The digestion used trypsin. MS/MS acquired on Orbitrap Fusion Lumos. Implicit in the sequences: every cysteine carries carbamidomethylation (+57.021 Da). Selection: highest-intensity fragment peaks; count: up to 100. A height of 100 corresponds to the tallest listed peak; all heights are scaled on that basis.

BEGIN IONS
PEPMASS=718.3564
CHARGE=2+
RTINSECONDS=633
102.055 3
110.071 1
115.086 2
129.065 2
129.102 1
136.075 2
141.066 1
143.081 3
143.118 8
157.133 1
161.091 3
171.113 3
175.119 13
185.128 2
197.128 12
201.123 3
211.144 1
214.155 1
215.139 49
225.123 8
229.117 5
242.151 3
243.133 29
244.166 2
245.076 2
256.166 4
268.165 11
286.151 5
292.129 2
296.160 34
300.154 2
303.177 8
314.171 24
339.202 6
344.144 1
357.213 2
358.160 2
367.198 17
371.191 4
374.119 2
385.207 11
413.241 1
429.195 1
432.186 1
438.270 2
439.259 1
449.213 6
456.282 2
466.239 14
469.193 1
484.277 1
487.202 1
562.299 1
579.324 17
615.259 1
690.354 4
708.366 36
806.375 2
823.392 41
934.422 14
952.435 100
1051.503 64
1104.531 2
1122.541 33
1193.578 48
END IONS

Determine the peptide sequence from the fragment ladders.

The neutral mass calculated from the precursor m/z 718.3564 and charge 2+ is 1434.698 Da.

From a start of water plus a proton (19.018), the y ions read from the C-terminal end:
y1 175.119: +156.101 = R
y2 303.177: +128.058 = Q
y3 466.239: +163.062 = Y
y4 579.324: +113.085 = L/I
y5 708.366: +129.042 = E
y6 823.392: +115.026 = D
y7 952.435: +129.043 = E
y8 1051.503: +99.068 = V
y9 1122.541: +71.038 = A
y10 1193.578: +71.037 = A
Whole peptide (MH+) minus the last y ion: 242.13 = a gap that could be E + L/I, or K + N

b ladder, starting at 1.007 for a proton, read from the N-terminus:
b2 243.133: +242.126 = a gap that could be E + L/I, or K + N
b3 314.171: +71.038 = A
b4 385.207: +71.036 = A
b5 484.277: +99.070 = V

Combined: [242.126]AAVEDELYQR. These steps give only the mass of each gap. Mass does not tell L from I, so L stands for either.

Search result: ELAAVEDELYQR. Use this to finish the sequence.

242.126: EL, 242.127 by calculation
The peptide's calculated mass is 1434.699 Da.

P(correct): 0.99
Ion assignments:
* 175.119 = y1
* 303.177 = y2
* 466.239 = y3
* 579.324 = y4
* 708.366 = y5
* 823.392 = y6
* 952.435 = y7
* 1051.503 = y8
* 1122.541 = y9
* 1193.578 = y10
* 243.133 = b2
* 314.171 = b3
* 385.207 = b4
* 484.277 = b5
* 286.151 = y2-NH3
* 449.213 = y3-NH3
* 562.299 = y4-NH3
* 690.354 = y5-H2O
* 934.422 = y7-H2O
* 1104.531 = y9-H2O
* 225.123 = b2-H2O
* 296.160 = b3-H2O
* 367.198 = b4-H2O
* 102.055 = a1
* 215.139 = a2
* 357.213 = a4
* 456.282 = a5
* 115.086 = AA-CO internal
* 143.081 = AA internal
* 143.118 = AV-CO internal
* 157.133 = LA-CO internal
* 171.113 = AV internal
* 185.128 = LA internal
* 201.123 = VE-CO internal
* 229.117 = VE internal
* 242.151 = AAV internal
* 245.076 = ED internal
* 256.166 = LAA internal
* 292.129 = YQ internal
* 300.154 = AVE internal
* 344.144 = VED internal
* 358.160 = DEL internal
* 371.191 = AAVE internal
* 374.119 = EDE internal
* 487.202 = EDEL internal
* 136.075 = imm(Y)